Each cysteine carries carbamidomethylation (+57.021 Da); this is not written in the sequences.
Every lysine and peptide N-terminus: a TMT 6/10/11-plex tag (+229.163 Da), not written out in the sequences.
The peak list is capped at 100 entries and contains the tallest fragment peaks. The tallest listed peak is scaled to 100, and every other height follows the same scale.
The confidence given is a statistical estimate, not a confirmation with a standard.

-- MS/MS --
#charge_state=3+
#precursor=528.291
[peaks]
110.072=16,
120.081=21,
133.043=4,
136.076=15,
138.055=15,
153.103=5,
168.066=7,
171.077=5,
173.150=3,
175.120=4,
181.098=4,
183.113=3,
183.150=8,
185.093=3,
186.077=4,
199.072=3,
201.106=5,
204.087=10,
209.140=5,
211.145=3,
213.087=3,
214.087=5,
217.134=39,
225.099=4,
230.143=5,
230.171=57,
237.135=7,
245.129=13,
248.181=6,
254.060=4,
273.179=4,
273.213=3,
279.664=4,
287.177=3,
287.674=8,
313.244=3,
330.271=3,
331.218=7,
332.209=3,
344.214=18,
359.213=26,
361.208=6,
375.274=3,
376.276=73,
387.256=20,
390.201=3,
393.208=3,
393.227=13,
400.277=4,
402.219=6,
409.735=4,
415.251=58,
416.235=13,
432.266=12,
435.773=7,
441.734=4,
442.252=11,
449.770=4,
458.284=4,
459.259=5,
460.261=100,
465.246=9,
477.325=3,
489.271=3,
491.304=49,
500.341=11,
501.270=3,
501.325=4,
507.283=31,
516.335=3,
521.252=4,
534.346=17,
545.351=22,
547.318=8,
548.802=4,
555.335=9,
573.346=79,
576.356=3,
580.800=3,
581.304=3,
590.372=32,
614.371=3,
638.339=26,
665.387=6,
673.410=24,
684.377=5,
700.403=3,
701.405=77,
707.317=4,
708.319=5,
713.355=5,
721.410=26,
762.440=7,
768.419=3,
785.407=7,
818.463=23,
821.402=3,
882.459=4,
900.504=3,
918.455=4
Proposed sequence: ETLQPFM[Oxidation]N[Deamidated]K (confident, 99%)
Elemental formula: C65[13C]8H117N13[15N]2O21S; Calculated mass: 1581.8478 Da; Bonds covered: 8 of 8; Precursor neutral mass: 1581.851 Da; Order not shown by the fragments: none
Peak annotations:
b2: 460.261
b3: 573.346
b4: 701.405
y1: 376.276
tag ion: 230.171
y2: 491.304
internal PF-CO: 217.134
b1: 359.213
y4-CH4SO: 721.410
y3: 638.339
a4: 673.410
y5-CH4SO: 818.463
a3: 545.351
imm F: 120.081
internal PF: 245.129
a2: 432.266
b2-H2O: 442.252
b3-H2O: 555.335
y4: 785.407
a1: 331.218
y4-CH4SO²⁺: 361.208
b4-NH3: 684.377
y5-CH4SO²⁺: 409.735
y5²⁺: 441.734
y5: 882.459
y4²⁺: 393.208

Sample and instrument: Derived from Mus musculus. Conditions of this sample: strain: C57BL/6J; material: pancreatic islets.